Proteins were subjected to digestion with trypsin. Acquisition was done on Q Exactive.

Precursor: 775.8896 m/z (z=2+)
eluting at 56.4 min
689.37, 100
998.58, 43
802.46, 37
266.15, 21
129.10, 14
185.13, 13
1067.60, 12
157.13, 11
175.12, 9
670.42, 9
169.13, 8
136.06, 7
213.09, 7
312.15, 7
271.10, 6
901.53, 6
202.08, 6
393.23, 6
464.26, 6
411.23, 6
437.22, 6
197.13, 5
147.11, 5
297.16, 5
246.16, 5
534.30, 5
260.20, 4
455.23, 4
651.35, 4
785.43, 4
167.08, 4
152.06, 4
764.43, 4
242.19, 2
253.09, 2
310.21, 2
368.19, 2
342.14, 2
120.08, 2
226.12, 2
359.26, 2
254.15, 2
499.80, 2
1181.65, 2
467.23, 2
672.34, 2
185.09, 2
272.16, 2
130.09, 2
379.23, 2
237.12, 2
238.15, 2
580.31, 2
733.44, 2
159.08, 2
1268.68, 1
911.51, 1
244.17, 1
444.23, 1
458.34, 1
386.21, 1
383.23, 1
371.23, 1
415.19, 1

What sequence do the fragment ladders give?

The precursor's neutral mass is 1549.765 Da, given m/z 775.8896 and charge 2+.

y ladder as read from the C-terminus, with water plus a proton (19.018) as the base:
y1 175.12: +156.10 = R
y2 246.16: +71.04 = A
y3 393.23: +147.07 = F
y4 464.26: +71.03 = A
y6 689.37: +225.11 = a mass that would fit P + Q
y7 802.46: +113.09 = L/I
y8 901.53: +99.07 = V
y9 998.58: +97.05 = P
Intact peptide (MH+) less the final y ion: 552.19 = an unresolved gap

b ions in order from the N-terminus, measured from a proton (1.007):
b2 185.13: +184.12 = a mass that would fit A + L/I
b3 272.16: +87.03 = S
b4 386.21: +114.05 = N

b 386.21 plus y 998.58 differs from the neutral mass plus two protons by 166.99 = S(+79.97)

What the steps support is [gap 184.12]SNS[Phospho]PVL[gap 225.11]AFAR; they leave the rest open. Each L may be isoleucine.

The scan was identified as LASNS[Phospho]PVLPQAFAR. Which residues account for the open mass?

- LA: calculated 184.121, observed 184.12
- PQ: calculated 225.111, observed 225.11
The whole peptide comes to 1549.765 Da, against 1549.765 measured.

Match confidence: 99%
Fragment matches:
ion	m/z
y6	689.37
y9	998.58
y7	802.46
b2	185.13
y10-H3PO4	1067.60
a2	157.13
y1	175.12
internal-PV-CO	169.13
y8	901.53
internal-SN	202.08
y3	393.23
y4	464.26
internal-PV	197.13
internal-PQA	297.16
y2	246.16
y10-H3PO4++	534.30
b5-H3PO4	455.23
b7-H3PO4	651.35
y7-NH3	785.43
b8-H3PO4	764.43
internal-PVL	310.21
b4-H2O	368.19
F immonium	120.08
internal-PQ	226.12
b3-H2O	254.15
y9++	499.80
y11-H3PO4	1181.65
y6-NH3	672.34
b3	272.16
internal-AS	159.08
y12-H3PO4	1268.68
a3	244.17
internal-PQAF	444.23
b4	386.21